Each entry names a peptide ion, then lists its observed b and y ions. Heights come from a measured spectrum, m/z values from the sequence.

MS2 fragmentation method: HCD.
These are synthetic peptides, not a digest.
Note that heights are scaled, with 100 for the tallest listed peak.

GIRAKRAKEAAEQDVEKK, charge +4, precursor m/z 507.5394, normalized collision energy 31
• 147.1128 ... 35.1 <y1>
• 252.1630 ... 10.8 <y4^2>
• 275.2078 ... 43.2 <y2>
• 309.6765 ... 8.1 <y5^2>
• 341.7272 ... 2.7 <b6^2>
• 361.2245 ... 8.1 <b10^3>
• 373.7058 ... 13.5 <y6^2>
• 384.9035 ... 37.8 <b11^3>
• 404.2504 ... 21.6 <y3>
• 427.9177 ... 54.1 <b12^3>
• 438.2271 ... 8.1 <y7^2>
• 441.2932 ... 2.7 <b8^2>
• 470.6039 ... 32.4 <b13^3>
• 505.8145 ... 13.5 <b9^2>
• 508.9462 ... 70.3 <b14^3>
• 541.3331 ... 27.0 <b10^2>
• 541.9691 ... 5.4 <b15^3>
• 576.8516 ... 56.7 <b11^2>
• 584.9832 ... 10.8 <b16^3>
• 618.3457 ... 64.8 <y5>
• 627.6815 ... 5.4 <b17^3>
• 641.3729 ... 100.0 <b12^2>
• 705.4022 ... 18.9 <b13^2>
• 746.4043 ... 21.6 <y6>
• 762.9157 ... 40.6 <b14^2>
• 812.4499 ... 5.4 <b15^2>
• 875.4469 ... 5.4 <y7>
• 876.9712 ... 10.8 <b16^2>

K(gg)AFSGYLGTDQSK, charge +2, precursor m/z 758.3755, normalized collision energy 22
• 147.1128 ... 5.0 <y1>
• 234.1448 ... 8.0 <y2>
• 314.1823 ... 56.0 <b2>
• 362.2034 ... 10.0 <y3>
• 461.2507 ... 50.0 <b3>
• 477.2303 ... 10.0 <y4>
• 548.2827 ... 25.0 <b4>
• 578.2780 ... 6.0 <y5>
• 605.3042 ... 7.0 <b5>
• 635.2995 ... 47.0 <y6>
• 685.3228 ... 3.0 <b12^2>
• 748.3835 ... 27.0 <y7>
• 768.3675 ... 20.0 <b6>
• 881.4516 ... 31.0 <b7>
• 911.4469 ... 12.0 <y8>
• 938.4730 ... 6.0 <b8>
• 968.4683 ... 37.0 <y9>
• 1039.5208 ... 7.0 <b9>
• 1055.5004 ... 65.0 <y10>
• 1154.5476 ... 11.0 <b10>
• 1202.5688 ... 100.0 <y11>
• 1273.6060 ... 11.0 <y12>
• 1282.6062 ... 6.0 <b11>
• 1369.6383 ... 5.0 <b12>

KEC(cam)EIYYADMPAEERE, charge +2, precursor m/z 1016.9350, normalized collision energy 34
• 258.1448 ... 7.0 <b2>
• 304.1616 ... 16.0 <y2>
• 418.1755 ... 9.0 <b3>
• 433.2041 ... 20.0 <y3>
• 547.2181 ... 15.0 <b4>
• 562.2467 ... 4.0 <y4>
• 633.2839 ... 7.0 <y5>
• 660.3021 ... 16.0 <b5>
• 730.3366 ... 40.0 <y6>
• 823.3655 ... 9.0 <b6>
• 861.3771 ... 100.0 <y7>
• 976.4041 ... 23.0 <y8>
• 986.4288 ... 5.0 <b7>
• 1047.4412 ... 39.0 <y9>
• 1172.4928 ... 5.0 <b9>
• 1210.5045 ... 41.0 <y10>
• 1373.5677 ... 30.0 <y11>
• 1486.6519 ... 6.0 <y12>

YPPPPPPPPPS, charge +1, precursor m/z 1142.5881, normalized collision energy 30
• 203.1026 ... 3.0 <y2>
• 261.1234 ... 1.0 <b2>
• 300.1554 ... 26.0 <y3>
• 358.1761 ... 2.0 <b3>
• 397.2082 ... 36.0 <y4>
• 455.2289 ... 3.0 <b4>
• 494.2609 ... 100.0 <y5>
• 552.2817 ... 3.0 <b5>
• 591.3137 ... 46.0 <y6>
• 649.3344 ... 2.0 <b6>
• 688.3665 ... 67.0 <y7>
• 746.3872 ... 1.0 <b7>
• 785.4192 ... 14.0 <y8>
• 882.4720 ... 16.0 <y9>

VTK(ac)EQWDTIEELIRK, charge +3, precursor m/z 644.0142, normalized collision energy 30
• 147.1128 ... 4.0 <y1>
• 201.1234 ... 33.0 <b2>
• 265.1947 ... 1.0 <y4^2>
• 303.2139 ... 14.0 <y2>
• 329.7159 ... 3.0 <y5^2>
• 371.2289 ... 7.0 <b3>
• 394.2372 ... 8.0 <y6^2>
• 407.7083 ... 2.0 <b6^2>
• 416.2980 ... 15.0 <y3>
• 450.7793 ... 8.0 <y7^2>
• 465.2218 ... 2.0 <b7^2>
• 500.2715 ... 8.0 <b4>
• 501.3031 ... 14.0 <y8^2>
• 515.7457 ... 6.0 <b8^2>
• 529.3820 ... 18.0 <y4>
• 558.8166 ... 9.0 <y9^2>
• 628.3301 ... 10.0 <b5>
• 651.8563 ... 27.0 <y10^2>
• 658.4246 ... 32.0 <y5>
• 715.8856 ... 32.0 <y11^2>
• 780.4069 ... 85.0 <y12^2>
• 787.4672 ... 70.0 <y6>
• 865.4596 ... 100.0 <y13^2>
• 900.5513 ... 19.0 <y7>
• 915.9835 ... 57.0 <y14^2>
• 929.4363 ... 4.0 <b7>
• 1001.5990 ... 20.0 <y8>
• 1030.4840 ... 6.0 <b8>
• 1116.6259 ... 18.0 <y9>
• 1302.7052 ... 13.0 <y10>
• 1430.7638 ... 4.0 <y11>
• 1559.8064 ... 3.0 <y12>

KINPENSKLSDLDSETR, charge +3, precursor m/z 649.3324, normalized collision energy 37
• 175.1190 ... 21.0 <y1>
• 276.1666 ... 44.0 <y2>
• 356.2292 ... 12.0 <b3>
• 405.2092 ... 5.0 <y3>
• 492.2412 ... 66.0 <y4>
• 582.2988 ... 4.0 <y10^2>
• 607.2682 ... 21.0 <y5>
• 682.8362 ... 7.0 <y12^2>
• 720.3522 ... 51.0 <y6>
• 747.3575 ... 5.0 <y13^2>
• 795.8839 ... 28.0 <y14^2>
• 835.3792 ... 27.0 <y7>
• 922.4113 ... 100.0 <y8>
• 1035.4952 ... 88.0 <y9>
• 1163.5902 ... 17.0 <y10>
• 1250.6223 ... 12.0 <y11>
• 1364.6652 ... 10.0 <y12>

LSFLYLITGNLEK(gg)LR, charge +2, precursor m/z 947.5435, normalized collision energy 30
• 175.1190 ... 7.0 <y1>
• 288.2030 ... 4.0 <y2>
• 348.1918 ... 25.0 <b3>
• 461.2758 ... 14.0 <b4>
• 530.3409 ... 8.0 <y3>
• 624.3392 ... 26.0 <b5>
• 659.3835 ... 10.0 <y4>
• 737.4232 ... 22.0 <b6>
• 772.4676 ... 5.0 <y5>
• 886.5105 ... 13.0 <y6>
• 943.5320 ... 55.0 <y7>
• 1044.5796 ... 100.0 <y8>
• 1157.6637 ... 77.0 <y9>
• 1270.7478 ... 41.0 <y10>
• 1433.8110 ... 25.0 <y11>